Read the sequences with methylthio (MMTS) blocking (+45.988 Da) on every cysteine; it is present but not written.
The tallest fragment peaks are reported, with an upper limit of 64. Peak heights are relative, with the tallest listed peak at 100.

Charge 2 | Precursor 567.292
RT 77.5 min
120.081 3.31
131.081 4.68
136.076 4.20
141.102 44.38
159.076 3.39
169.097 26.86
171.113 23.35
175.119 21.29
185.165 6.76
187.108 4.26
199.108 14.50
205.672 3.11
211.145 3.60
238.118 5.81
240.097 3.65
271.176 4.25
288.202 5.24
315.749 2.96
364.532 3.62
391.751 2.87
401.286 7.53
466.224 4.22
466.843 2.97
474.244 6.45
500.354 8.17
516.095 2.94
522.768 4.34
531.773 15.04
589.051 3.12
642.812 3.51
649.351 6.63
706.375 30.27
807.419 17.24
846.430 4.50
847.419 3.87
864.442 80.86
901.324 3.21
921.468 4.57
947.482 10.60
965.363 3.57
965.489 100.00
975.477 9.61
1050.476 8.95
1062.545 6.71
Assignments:
mz,ion
175.12,y1 +R
288.20,y2 +L
401.29,y3 +L
500.35,y4 +V
649.35,y5 +C
706.38,y6 +G
807.42,y7 +T
864.44,y8 +G
965.49,y9 +T
1062.55,y10 +P
531.77,y10^2
169.10,b2 +AP
271.18,y2-NH3
846.43,y8-H2O
847.42,y8-NH3
947.48,y9-H2O
474.24,y9-H2O^2
522.77,y10-H2O^2
141.10,a2
131.08,int TG-CO
159.08,int TG
171.11,int PT-CO
199.11,int PT
Putative peptide: APTGTGCVLLR
Posterior probability: 99%
PTMs: only the fixed ones
Formula: C47H84N14O14S2
Intensity explained: 83%
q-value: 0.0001

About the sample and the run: The sample under study is from Marchantia polymorpha. Enzyme used for proteolysis: trypsin. Fragmentation by HCD; spectra measured on Orbitrap Exploris 480.